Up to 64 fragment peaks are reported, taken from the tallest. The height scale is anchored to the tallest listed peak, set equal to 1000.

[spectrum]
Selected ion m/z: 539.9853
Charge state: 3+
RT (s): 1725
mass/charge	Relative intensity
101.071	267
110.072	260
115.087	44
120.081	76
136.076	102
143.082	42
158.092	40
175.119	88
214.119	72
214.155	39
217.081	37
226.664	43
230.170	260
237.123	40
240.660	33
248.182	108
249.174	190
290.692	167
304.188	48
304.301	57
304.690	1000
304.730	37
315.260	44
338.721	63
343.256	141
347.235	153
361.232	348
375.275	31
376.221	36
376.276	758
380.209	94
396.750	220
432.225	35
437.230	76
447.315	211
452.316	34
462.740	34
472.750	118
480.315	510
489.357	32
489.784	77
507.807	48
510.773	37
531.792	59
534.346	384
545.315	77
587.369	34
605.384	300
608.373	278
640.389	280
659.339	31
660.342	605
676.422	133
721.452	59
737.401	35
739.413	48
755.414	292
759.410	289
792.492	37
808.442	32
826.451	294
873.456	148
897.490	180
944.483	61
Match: [TMT6plex]-LHQLAADTYK[TMT6plex] (prob. 99%)
Modifications: a TMT 6/10/11-plex tag on the N-terminus and a TMT 6/10/11-plex tag on K10 | Chemical formula: C68[13C]8H122N16[15N]2O20 | Calculated mass: 1616.9292 Da | Precursor mass error: +3.0 ppm | Share of listed intensity explained: 58% | Protein match: Somatotropin (Gh1, P01244) | Cleavage: one end was not made by the enzyme | Residues the ladder does not order: T8-Y9
Assignments: 101.071: imm Q, 110.072: imm H, 115.087: int(AA-CO), 136.076: imm Y, 143.082: int(AA), 217.081: int(DT), 230.170: tag ion, 240.660: b2²⁺, 304.690: b3²⁺, 315.260: a1, 343.256: b1, 361.232: b4²⁺, 376.276: y1, 396.750: b5²⁺, 452.316: a2, 480.315: b2, 489.784: b7²⁺, 531.792: b8-NH3²⁺, 608.373: b3, 640.389: y3, 721.452: b4, 737.401: y4-H2O, 755.414: y4, 792.492: b5, 808.442: y5-H2O, 826.451: y5, 897.490: y6

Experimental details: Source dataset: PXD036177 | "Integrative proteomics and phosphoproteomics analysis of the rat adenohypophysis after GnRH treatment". The sample comes from Rattus norvegicus. Sample details: material: adenohypophysis; multiplexed conditions: negative control and GnRH (gonadorelin) treated. Enzymatic digestion was performed using trypsin. Setup: Q Exactive HF, HCD.